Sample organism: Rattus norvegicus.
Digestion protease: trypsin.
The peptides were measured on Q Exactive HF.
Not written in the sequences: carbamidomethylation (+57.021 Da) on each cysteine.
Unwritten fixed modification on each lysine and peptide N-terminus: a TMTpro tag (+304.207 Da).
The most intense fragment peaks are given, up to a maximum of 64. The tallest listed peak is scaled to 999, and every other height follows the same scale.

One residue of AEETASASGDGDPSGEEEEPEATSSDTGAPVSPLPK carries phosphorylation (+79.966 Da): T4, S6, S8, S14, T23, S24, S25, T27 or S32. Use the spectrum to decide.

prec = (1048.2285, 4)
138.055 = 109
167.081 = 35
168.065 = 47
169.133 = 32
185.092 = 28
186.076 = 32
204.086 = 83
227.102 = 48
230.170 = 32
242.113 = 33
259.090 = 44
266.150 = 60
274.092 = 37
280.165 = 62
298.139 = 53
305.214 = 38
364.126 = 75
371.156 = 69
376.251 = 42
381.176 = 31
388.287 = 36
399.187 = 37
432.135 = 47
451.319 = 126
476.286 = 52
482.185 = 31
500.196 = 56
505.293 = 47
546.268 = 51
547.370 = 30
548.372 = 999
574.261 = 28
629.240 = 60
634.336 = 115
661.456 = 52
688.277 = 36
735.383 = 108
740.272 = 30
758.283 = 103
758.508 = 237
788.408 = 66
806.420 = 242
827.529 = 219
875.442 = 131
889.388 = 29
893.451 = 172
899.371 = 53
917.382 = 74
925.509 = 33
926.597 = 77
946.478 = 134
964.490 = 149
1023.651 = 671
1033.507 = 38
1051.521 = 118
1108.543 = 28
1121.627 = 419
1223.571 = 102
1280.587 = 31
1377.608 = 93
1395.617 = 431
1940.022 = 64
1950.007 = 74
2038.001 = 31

y5 at 925.509 and y7 at 1121.627 can be explained by S32 but not by T27. y5 at 925.509 and y7 at 1121.627 can be explained by S32 but not by S25. On the basis of y5 at 925.509 and y7 at 1121.627, the site that fits is S32, not S24. Localized to S32: AEETASASGDGDPSGEEEEPEATSSDTGAPVS(ph)PLPK.

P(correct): 0.99
Fragment assignments:
548.372 → y2
1023.651 → y7-H3PO4
1395.617 → b12
1121.627 → y7
806.420 → b5
758.508 → y4
827.529 → y5-H3PO4
893.451 → b6
964.490 → b7
946.478 → b7-H2O
875.442 → b6-H2O
451.319 → y1
1051.521 → b8
634.336 → b3
735.383 → b4
1223.571 → b10
1377.608 → b12-H2O
926.597 → y6-H3PO4
364.126 → internal PVS(ph)
371.156 → internal PSGE
788.408 → b5-H2O
1940.022 → y17-H3PO4
629.240 → internal PSGEEE
500.196 → internal PSGEE
298.139 → internal PEA
661.456 → y3
227.102 → internal EP
505.293 → b2
259.090 → internal EE
376.251 → b1
305.214 → cleaved tag
1033.507 → b8-H2O
399.187 → internal PEAT
167.081 → internal PS-H2O
925.509 → y5
242.113 → internal PSG
1280.587 → b11
2038.001 → y17
1108.543 → b9
185.092 → internal PS
574.261 → internal PVS(ph)PL